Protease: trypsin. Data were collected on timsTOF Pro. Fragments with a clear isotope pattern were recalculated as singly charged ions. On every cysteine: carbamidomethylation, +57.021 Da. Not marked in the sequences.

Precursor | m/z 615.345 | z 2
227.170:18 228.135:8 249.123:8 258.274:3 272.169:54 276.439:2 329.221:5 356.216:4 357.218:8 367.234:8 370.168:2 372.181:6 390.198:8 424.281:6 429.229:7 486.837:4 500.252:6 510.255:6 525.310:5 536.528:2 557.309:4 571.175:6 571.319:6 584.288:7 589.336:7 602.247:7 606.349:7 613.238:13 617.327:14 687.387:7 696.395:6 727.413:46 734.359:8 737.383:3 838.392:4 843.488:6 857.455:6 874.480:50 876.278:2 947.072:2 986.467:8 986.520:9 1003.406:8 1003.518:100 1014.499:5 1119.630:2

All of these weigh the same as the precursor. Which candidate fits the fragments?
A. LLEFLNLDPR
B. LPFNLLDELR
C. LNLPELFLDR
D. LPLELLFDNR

(A)
How many b and y ions match? 6 for A, 0 for B, 1 for C and 0 for D.

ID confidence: 98%
Marked peaks:
int LN: 228.135
y2: 272.169
b3: 356.216
y3-NH3: 370.168
y7-NH3++: 429.229
precursor-H2O++: 606.349
y6: 727.413
b7: 843.488
y7-NH3: 857.455
y7: 874.480
y8: 1003.518